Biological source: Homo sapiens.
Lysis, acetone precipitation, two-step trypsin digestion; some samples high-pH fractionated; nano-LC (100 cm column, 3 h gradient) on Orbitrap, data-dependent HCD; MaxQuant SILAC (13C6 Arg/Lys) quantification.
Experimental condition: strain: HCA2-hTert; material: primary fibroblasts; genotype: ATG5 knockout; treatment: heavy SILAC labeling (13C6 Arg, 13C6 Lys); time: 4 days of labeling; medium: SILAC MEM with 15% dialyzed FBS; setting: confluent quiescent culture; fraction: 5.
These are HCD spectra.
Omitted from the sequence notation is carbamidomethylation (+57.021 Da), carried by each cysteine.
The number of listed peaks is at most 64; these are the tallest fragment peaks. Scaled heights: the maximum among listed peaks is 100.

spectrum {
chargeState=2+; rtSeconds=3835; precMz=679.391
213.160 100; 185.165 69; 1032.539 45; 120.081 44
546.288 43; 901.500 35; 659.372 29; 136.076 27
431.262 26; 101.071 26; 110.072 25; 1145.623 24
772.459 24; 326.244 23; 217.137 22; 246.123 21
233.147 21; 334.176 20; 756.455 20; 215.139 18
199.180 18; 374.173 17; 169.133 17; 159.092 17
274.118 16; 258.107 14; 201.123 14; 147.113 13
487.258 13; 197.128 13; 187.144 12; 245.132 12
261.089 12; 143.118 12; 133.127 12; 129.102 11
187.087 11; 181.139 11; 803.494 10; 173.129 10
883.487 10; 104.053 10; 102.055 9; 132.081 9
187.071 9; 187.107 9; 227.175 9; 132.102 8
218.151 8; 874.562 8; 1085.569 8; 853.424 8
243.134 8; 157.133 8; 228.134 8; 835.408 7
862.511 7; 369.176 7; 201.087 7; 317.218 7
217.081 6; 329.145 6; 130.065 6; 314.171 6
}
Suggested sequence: VLIMELIN[+0.9840]NVAK, probability 95%
PTMs: deamidation on N8
Backbone bonds with an ion: 10 of 11
Protein's organism: Homo sapiens
Order taken from the database: V1-L2
Identified fragments: 147.113 [y1 +K]; 218.151 [y2 +A]; 317.218 [y3 +V]; 431.262 [y4 +N]; 546.288 [y5 +N[+0.9840]]; 659.372 [y6 +I]; 772.459 [y7 +L]; 901.500 [y8 +E]; 1032.539 [y9 +M]; 1145.623 [y10 +I]; 213.160 [b2 +VL]; 326.244 [b3 +I]; 129.102 [y1-H2O]; 201.123 [y2-NH3]; 883.487 [y8-H2O]; 185.165 [a2]; 199.180 [int LI-CO]; 215.139 [int EL-CO]; 217.137 [int IM-CO]; 227.175 [int LI]; 243.134 [int EL]; 245.132 [int IM]; 261.089 [int ME]; 329.145 [int N[+0.9840]NV]; 374.173 [int IME]; 487.258 [int LIME]; 102.055 [imm(E)]; 104.053 [imm(M)]